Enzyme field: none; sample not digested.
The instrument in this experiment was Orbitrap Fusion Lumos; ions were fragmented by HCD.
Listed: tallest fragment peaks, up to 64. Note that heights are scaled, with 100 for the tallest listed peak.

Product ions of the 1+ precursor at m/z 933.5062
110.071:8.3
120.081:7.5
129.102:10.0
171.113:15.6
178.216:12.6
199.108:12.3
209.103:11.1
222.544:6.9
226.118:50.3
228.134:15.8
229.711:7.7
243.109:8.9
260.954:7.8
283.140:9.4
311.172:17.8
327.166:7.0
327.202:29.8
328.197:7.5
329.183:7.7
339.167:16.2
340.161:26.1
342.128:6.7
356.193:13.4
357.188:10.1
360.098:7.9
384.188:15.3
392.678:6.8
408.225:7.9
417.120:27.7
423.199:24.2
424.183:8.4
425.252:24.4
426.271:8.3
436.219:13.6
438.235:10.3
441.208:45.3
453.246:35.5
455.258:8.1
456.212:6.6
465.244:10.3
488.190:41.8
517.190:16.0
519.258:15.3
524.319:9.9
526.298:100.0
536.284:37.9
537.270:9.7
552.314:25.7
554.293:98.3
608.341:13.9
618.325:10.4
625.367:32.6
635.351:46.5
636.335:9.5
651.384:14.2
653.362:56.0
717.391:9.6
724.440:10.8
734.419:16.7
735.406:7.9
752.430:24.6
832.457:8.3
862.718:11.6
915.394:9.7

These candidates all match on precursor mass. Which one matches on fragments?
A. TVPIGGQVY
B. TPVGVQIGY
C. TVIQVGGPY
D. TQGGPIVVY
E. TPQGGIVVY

Final answer: E, TPQGGIVVY.

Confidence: secure
Peak annotations: 171.113 is a2; 199.108 is b2; 228.134 is internal GGI; 243.109 is internal QGG; 283.140 is internal PQG; 327.166 is b3; 327.202 is internal GGIV; 340.161 is internal PQGG; 356.193 is a4; 384.188 is b4; 423.199 is b5-18; 424.183 is b5-17; 441.208 is b5; 453.246 is internal PQGGI; 526.298 is a6; 536.284 is b6-18; 537.270 is b6-17; 552.314 is internal PQGGIV; 554.293 is b6; 625.367 is a7; 635.351 is b7-18; 636.335 is b7-17; 653.362 is b7; 724.440 is a8; 734.419 is b8-18; 735.406 is y7; 752.430 is b8; 832.457 is y8